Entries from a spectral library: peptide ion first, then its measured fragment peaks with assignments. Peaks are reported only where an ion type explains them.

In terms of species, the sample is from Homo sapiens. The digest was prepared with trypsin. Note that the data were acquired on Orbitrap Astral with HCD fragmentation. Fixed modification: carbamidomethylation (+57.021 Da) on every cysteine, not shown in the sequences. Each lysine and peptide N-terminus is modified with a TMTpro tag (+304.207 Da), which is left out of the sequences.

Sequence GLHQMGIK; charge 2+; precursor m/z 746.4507
110.071, int 591 imm(H)
362.240, int 261 b1
451.320, int 771 y1
475.317, int 720 b2
564.401, int 237 y2
612.377, int 889 b3
621.428, int 321 y3
712.438, int 317 a4
740.435, int 981 b4
752.462, int 713 y4
871.473, int 416 b5
928.502, int 999 b6
Estimated confidence: 99%

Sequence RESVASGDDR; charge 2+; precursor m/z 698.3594
175.119, int 523 y1
272.136, int 36 y2-H2O
273.118, int 49 y2-NH3
290.145, int 999 y2
305.216, int 30 intact tag
315.167, int 29 int VASG
405.173, int 30 y3
458.765, int 27 b6-H2O^2+
461.314, int 39 b1
553.786, int 139 b8^2+
689.357, int 184 p-H2O^2+
689.845, int 524 p-NH3^2+
719.328, int 27 y7
759.428, int 44 b4-NH3
806.364, int 104 y8
1088.560, int 52 b8-H2O
1106.574, int 574 b8
1221.599, int 238 b9
Estimated confidence: 98%